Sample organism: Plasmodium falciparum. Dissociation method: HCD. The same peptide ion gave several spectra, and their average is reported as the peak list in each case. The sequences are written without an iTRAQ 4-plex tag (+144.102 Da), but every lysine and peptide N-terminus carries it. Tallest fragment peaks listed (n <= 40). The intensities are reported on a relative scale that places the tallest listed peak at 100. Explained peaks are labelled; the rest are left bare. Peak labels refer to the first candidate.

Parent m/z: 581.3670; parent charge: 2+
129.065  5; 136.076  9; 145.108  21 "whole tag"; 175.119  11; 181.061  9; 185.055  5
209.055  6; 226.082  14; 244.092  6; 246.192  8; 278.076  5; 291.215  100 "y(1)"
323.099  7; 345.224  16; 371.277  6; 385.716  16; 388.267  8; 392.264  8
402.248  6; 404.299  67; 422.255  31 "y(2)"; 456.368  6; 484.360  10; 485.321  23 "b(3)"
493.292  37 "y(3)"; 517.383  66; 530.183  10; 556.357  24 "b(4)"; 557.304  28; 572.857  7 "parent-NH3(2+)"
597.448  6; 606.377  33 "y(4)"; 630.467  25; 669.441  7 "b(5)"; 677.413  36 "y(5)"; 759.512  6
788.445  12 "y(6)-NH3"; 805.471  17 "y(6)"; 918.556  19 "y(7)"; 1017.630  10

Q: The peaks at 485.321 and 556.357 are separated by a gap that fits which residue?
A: It works out to 71.036, which fits alanine (A) (residue mass 71.037).

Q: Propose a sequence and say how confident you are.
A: {"VIQALAMK": "99%"}

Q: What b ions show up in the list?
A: b3, b4 and b5.

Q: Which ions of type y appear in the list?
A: y1, y2, y3, y4, y5, y6 and y7.